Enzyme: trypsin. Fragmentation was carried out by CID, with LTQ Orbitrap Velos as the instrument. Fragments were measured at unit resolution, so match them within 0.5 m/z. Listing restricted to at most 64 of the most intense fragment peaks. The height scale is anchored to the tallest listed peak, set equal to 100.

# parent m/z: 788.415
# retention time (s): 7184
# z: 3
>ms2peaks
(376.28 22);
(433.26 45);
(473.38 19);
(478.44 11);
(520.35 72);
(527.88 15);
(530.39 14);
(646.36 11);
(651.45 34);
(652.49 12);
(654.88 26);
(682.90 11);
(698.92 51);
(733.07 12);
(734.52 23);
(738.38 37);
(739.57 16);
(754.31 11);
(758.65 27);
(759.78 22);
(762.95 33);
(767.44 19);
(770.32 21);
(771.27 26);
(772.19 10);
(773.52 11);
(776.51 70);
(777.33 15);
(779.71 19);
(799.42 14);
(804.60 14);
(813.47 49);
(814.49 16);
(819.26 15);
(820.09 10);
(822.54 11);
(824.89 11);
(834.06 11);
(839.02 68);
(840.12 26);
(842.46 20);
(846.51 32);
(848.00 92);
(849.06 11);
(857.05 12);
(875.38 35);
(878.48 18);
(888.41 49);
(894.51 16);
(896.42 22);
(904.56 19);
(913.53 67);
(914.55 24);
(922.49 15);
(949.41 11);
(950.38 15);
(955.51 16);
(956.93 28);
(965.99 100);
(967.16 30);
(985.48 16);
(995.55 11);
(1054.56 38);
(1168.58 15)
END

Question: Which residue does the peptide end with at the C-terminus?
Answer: K, lysine.

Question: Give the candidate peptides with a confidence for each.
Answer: [TMT6plex]-LGPVDMLVNC[Nethylmaleimide]AGTSMSGK[TMT6plex]
Probability correct: 99%

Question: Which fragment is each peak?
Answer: 965.99 b16^2, 848.00 b14-H2O^2, 520.35 y3, 913.53 b15-H2O^2, 698.92 b10^2, 813.47 b13^2, 433.26 y2, 1054.56 b8, 738.38 y5, 651.45 y4, 762.95 b12^2, 956.93 b16-H2O^2, 734.52 b11^2, 376.28 y1, 896.42 y7, 842.46 b6, 878.48 y7-H2O, 955.51 b7, 985.48 b17-H2O^2, 739.57 y5 isotope, 1168.58 b9, 922.49 b15^2, 857.05 b14^2, 652.49 y4 isotope

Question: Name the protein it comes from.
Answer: 3-ketodihydrosphingosine reductase (Kdsr, Q6GV12), residues 112 to 129.